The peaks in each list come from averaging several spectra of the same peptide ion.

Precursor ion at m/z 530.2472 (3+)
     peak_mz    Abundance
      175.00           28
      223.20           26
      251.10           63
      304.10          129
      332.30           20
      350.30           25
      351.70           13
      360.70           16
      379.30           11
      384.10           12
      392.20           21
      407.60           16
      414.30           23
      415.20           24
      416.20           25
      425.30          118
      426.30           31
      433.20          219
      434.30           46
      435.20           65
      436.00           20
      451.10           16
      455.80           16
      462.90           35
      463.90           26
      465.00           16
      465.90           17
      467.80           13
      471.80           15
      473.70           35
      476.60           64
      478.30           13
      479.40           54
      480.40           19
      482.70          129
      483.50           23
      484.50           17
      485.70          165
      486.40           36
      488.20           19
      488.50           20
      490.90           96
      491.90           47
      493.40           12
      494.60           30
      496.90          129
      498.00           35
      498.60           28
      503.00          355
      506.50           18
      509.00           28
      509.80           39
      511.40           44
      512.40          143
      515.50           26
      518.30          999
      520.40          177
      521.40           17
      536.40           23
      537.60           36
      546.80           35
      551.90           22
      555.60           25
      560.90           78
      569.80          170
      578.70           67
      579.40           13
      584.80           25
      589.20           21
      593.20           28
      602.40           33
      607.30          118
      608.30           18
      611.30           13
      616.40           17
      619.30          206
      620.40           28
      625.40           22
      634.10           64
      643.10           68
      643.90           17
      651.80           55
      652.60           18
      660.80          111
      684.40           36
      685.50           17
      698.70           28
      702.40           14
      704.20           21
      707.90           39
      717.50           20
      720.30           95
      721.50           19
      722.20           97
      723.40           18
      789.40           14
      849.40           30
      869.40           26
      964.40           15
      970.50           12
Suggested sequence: HIVEGADM[+15.9949]TSVEER [near certain, 99%]
Modifications: oxidation on M8
Monoisotopic mass: 1587.7199 Da
Bonds covered: 9 of 13
Peak assignments: 518.30 b5-H2O or y9-H2O++, 433.20 y3, 619.30 y5, 520.40 b10-H2O++, 569.80 b11-H2O++, 485.70 b9++, 304.10 y2, 482.70 y8-H2O++, 425.30 y7-H2O++, 607.30 b6, 660.80 y12-H2O++, 722.20 b7, 720.30 y6, 578.70 b11++, 435.20 b8++, 251.10 b2, 707.90 b13++, 175.00 y1, 223.20 a2, 869.40 b8, 350.30 b3, 608.30 b6 isotope

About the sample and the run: Material from Schizosaccharomyces pombe was analysed. Fragmentation = CID. Expect fragment mass errors of up to 0.5 m/z.